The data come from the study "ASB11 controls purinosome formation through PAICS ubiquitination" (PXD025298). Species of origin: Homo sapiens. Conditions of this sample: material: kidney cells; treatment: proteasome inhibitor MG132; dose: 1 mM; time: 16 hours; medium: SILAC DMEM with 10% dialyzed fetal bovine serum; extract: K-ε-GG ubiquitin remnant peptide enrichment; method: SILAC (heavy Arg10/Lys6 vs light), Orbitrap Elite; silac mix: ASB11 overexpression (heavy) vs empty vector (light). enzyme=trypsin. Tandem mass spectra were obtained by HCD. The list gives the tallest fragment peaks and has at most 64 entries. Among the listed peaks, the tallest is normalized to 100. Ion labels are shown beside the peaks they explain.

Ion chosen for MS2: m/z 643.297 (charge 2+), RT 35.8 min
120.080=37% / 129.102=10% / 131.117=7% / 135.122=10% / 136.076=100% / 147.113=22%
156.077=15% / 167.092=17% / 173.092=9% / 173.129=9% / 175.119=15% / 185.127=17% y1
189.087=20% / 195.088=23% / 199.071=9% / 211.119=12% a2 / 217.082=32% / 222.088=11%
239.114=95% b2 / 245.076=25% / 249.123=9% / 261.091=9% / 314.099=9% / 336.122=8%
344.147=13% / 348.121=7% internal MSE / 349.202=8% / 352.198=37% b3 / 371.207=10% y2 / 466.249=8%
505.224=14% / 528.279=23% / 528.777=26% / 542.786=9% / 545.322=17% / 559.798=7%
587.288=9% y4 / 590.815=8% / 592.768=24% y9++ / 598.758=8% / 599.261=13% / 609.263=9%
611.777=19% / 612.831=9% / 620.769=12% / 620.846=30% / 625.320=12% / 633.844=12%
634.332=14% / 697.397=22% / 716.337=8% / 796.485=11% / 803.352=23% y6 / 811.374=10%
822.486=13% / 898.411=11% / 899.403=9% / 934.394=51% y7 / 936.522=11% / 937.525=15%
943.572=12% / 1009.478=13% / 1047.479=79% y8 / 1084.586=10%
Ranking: {"THLMSESEWR(+10)": 0.99}
Mods: a heavy SILAC label on R10
Chemical formula: C48[13C]6H82N12[15N]4O18S
Calculated monoisotopic mass: 1284.5796 Da
Backbone bonds with an ion: 7 of 9
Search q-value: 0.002
Taxon: Homo sapiens
Observed mass: 1284.579 Da
Stretches of unproven order: S5-E6, S7-E8